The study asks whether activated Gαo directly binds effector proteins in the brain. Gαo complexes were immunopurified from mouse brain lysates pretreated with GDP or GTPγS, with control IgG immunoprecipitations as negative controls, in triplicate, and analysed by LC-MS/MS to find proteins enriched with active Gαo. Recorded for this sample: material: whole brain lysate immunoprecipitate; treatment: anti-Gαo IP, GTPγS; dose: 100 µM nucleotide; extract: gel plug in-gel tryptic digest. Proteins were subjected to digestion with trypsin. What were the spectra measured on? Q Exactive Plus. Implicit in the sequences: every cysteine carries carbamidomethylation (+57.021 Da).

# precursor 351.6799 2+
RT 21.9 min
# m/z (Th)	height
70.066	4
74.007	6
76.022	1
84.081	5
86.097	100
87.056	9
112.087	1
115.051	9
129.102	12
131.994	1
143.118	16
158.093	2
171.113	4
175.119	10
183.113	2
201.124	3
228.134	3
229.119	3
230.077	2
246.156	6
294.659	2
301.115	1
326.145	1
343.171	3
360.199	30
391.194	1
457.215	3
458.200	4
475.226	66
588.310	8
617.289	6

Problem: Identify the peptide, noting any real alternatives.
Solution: GGLDNAR
Confidence: very strong, 99%

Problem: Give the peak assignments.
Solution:
L/I immonium	86.097
y4	475.226
y3	360.199
int. GL-CO	143.118
y1	175.119
a2	87.056
b2	115.051
y5	588.310
y2	246.156
int. GL	171.113
y4-NH3	458.200
b3	228.134
int. LD	229.119
int. LD-CO	201.124
y4-H2O	457.215
y5^2+	294.659
int. DN	230.077
y1-NH3	158.093
R-NH3 immonium	112.087
int. DNA	301.115

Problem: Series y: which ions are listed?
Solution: y1, y2, y3, y4 and y5.